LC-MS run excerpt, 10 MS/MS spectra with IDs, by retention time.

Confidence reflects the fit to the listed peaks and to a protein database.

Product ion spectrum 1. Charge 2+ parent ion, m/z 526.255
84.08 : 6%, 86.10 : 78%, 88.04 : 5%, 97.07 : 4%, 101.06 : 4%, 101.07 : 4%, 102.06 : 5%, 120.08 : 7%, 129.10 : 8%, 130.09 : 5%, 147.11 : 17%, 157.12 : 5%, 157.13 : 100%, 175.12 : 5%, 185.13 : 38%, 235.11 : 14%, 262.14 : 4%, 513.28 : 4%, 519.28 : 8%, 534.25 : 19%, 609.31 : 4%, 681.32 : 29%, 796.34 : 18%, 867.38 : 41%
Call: AIADFGSQDK 0.99
Chemical formula: C45H70N12O17
Theoretical neutral mass: 1050.4982 Da
Backbone bonds with an ion: 6 of 9
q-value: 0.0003
Taxon: Chlamydomonas reinhardtii
Neutral mass: 1050.495 Da
Peak identities: y1 147.11; y2 262.14; y5 534.25; y6 681.32; y7 796.34; y8 867.38; b2 185.13; y1-H2O 129.10; y1-NH3 130.09; a2 157.13; K-NH3 immonium 84.08; L/I immonium 86.10; D immonium 88.04; Q immonium 101.07; F immonium 120.08

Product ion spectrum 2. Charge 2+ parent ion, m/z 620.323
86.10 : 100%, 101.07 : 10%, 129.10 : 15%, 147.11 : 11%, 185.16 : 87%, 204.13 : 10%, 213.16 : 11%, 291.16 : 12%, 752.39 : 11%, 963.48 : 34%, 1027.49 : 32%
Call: VIGAM(+15.99)FNTVSGK 0.90
Chemical formula: C54H90N14O17S
Theoretical neutral mass: 1238.6329 Da
Backbone bonds with an ion: 5 of 11
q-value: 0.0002
Taxon: Chlamydomonas reinhardtii
Neutral mass: 1238.631 Da
Peak identities: y1 147.11; y2 204.13; y3 291.16; y7 752.39; y10 1027.49; b2 213.16; y1-H2O 129.10; y10-CH4SO 963.48; a2 185.16; L/I immonium 86.10

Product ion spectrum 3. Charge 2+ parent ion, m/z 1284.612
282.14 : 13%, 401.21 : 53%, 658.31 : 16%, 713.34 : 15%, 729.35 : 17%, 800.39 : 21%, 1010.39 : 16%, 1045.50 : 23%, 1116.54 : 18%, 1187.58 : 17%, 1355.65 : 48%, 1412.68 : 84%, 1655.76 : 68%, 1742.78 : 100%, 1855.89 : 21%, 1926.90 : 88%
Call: GDAPTTVALSGGEGPAAASSAAAQEPER 0.90
Chemical formula: C105H170N32O43
Theoretical neutral mass: 2567.2100 Da
Backbone bonds with an ion: 13 of 27
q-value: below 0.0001
Taxon: Chlamydomonas reinhardtii
Neutral mass: 2567.209 Da
Peak identities: y3 401.21; y5 658.31; y6 729.35; y7 800.39; y10 1045.50; y11 1116.54; y12 1187.58; y14 1355.65; y15 1412.68; y18 1655.76; y19 1742.78; y20 1855.89; y21 1926.90; b8 713.34

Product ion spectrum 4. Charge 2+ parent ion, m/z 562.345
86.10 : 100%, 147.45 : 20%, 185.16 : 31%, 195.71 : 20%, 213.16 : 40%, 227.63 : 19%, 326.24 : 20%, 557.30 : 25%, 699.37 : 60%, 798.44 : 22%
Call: LVLVAAPVADR 0.90
Chemical formula: C51H90N14O14
Theoretical neutral mass: 1122.6761 Da
Backbone bonds with an ion: 4 of 10
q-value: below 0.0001
Taxon: Chlamydomonas reinhardtii
Neutral mass: 1122.675 Da
Peak identities: y5 557.30; y7 699.37; y8 798.44; b2 213.16; b3 326.24; a2 185.16; L/I immonium 86.10

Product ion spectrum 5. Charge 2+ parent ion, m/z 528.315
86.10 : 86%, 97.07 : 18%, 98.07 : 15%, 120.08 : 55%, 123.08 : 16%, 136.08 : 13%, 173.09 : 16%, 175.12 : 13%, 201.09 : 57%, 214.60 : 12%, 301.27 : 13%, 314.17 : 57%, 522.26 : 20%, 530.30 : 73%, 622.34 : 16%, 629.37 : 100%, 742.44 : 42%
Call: AELLVGALNR 0.99
Chemical formula: C46H82N14O14
Theoretical neutral mass: 1054.6135 Da
Backbone bonds with an ion: 5 of 9
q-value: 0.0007
Taxon: Chlamydomonas reinhardtii
Neutral mass: 1054.615 Da
Peak identities: y1 175.12; y5 530.30; y6 629.37; b2 201.09; b3 314.17; a2 173.09; L/I immonium 86.10

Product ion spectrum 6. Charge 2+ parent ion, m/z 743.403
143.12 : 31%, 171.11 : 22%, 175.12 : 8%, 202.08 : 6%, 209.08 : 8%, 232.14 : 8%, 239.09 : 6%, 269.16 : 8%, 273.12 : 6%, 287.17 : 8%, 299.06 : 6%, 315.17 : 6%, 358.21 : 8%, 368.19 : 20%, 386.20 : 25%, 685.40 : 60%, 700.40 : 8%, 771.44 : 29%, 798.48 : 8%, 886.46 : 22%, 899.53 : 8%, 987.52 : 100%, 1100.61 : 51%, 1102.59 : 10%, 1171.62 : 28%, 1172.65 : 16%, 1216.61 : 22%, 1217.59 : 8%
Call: GGSLAITDANLQLGR 0.99
Chemical formula: C62H108N20O22
Theoretical neutral mass: 1484.7947 Da
Backbone bonds with an ion: 7 of 14
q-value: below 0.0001
Taxon: Chlamydomonas reinhardtii
Neutral mass: 1484.791 Da
Peak identities: y1 175.12; y2 232.14; y7 771.44; y9 987.52; y10 1100.61; b3 202.08; b4 315.17; b5 386.20; b5-H2O 368.19; a4 287.17; a5 358.21; int(LG-CO) 143.12; int(LG) 171.11

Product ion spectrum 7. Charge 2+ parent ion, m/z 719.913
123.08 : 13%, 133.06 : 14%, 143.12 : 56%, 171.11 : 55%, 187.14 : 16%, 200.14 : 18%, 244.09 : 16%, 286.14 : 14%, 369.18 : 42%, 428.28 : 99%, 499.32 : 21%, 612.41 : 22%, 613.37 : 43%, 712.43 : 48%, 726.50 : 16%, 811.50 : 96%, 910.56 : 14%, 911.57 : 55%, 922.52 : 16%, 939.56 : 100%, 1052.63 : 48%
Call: ADVTLQVVPVLER 0.98
Chemical formula: C64H111N17O20
Theoretical neutral mass: 1437.8191 Da
Backbone bonds with an ion: 6 of 12
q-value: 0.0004
Taxon: Chlamydomonas reinhardtii
Neutral mass: 1437.811 Da
Peak identities: y5 613.37; y6 712.43; y7 811.50; y8 939.56; y9 1052.63; b3 286.14; y8-NH3 922.52; b4-H2O 369.18

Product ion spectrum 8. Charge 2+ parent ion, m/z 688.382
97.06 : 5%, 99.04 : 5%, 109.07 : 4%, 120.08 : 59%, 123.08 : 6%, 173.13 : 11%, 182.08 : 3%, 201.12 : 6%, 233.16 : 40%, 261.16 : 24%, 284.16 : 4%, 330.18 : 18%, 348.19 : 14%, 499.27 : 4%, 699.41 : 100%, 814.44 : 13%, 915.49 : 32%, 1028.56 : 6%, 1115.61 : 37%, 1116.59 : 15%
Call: FLSLTDPSVLAGR 0.90
Chemical formula: C62H102N16O19
Theoretical neutral mass: 1374.7507 Da
Backbone bonds with an ion: 5 of 12
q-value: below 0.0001
Taxon: Chlamydomonas reinhardtii
Neutral mass: 1374.749 Da
Peak identities: y7 699.41; y8 814.44; y9 915.49; y10 1028.56; y11 1115.61; b2 261.16; b3 348.19; b3-H2O 330.18; a2 233.16; int(LS-CO) 173.13; int(LS) 201.12; int(PSV) 284.16; F immonium 120.08

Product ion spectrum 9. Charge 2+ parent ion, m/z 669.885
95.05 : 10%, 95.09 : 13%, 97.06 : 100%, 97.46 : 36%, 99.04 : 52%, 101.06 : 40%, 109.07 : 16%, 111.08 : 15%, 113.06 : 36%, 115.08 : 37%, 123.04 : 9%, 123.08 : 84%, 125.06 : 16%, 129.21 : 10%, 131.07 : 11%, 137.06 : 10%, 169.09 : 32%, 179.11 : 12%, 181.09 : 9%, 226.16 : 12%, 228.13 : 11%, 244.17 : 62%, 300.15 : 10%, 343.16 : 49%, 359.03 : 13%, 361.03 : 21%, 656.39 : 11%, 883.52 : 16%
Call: INDLNLADLLPK 0.90
Chemical formula: C60H103N15O19
Theoretical neutral mass: 1337.7555 Da
Backbone bonds with an ion: 5 of 11
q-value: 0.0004
Taxon: Chlamydomonas reinhardtii
Neutral mass: 1337.755 Da
Peak identities: y2 244.17; y6 656.39; y8 883.52; b2 228.13; b3 343.16; y2-H2O 226.16

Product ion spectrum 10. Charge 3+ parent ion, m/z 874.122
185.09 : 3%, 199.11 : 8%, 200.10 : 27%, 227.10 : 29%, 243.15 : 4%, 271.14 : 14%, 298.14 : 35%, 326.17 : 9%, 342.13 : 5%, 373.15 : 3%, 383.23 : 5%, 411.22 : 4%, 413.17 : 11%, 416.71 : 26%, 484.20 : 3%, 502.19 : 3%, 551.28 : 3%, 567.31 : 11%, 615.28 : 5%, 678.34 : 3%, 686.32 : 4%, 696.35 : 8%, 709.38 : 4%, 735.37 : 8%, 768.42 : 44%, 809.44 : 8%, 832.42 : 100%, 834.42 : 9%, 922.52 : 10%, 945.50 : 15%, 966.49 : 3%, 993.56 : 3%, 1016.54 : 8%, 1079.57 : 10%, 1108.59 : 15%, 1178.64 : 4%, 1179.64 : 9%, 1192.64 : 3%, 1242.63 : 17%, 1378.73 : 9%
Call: GAAAPLDLQELLADPEALPGAM(+15.99)ELAK 0.90
Chemical formula: C115H190N28O39S
Theoretical neutral mass: 2619.3466 Da
Backbone bonds with an ion: 12 of 25
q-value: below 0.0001
Taxon: Chlamydomonas reinhardtii
Neutral mass: 2619.344 Da
Peak identities: y6 678.34; y7 735.37; y8 832.42; y8²⁺ 416.71; y9 945.50; y10 1016.54; y12 1242.63; b3 200.10; b4 271.14; b8 709.38; b10 966.49; b11 1079.57; b12 1192.64; b14 1378.73; y8-CH4SO 768.42; y12-CH4SO 1178.64; a4 243.15; int(PE-CO) 199.11; int(PE) 227.10; int(PEA) 298.14; int(PLD) 326.17; int(DPE) 342.13; int(PGAM(+15.99)) 373.15; int(PEAL) 411.22; int(ADPE) 413.17; int(PGAM(+15.99)E) 502.19; int(PLDLQ) 567.31; int(PGAM(+15.99)EL) 615.28; int(PLDLQE) 696.35

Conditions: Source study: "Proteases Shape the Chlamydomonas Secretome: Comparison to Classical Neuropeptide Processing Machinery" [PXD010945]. The sample was taken from Chlamydomonas reinhardtii. Soluble secretome of mating Chlamydomonas reinhardtii gametes (plus and minus mixed) was analysed to find proteases and cleaved extracellular matrix proteins such as pherophorins. Proteins were fractionated by SDS-PAGE gel slices and identified by LC-MS/MS. Runs are replicate secretome preparations without a comparison between conditions. Conditions of this sample: material: soluble secretome of mating gametes; extract: SDS-PAGE gel slice, tryptic digest. Digestion protease: trypsin. Tandem mass spectra were obtained on Orbitrap Fusion.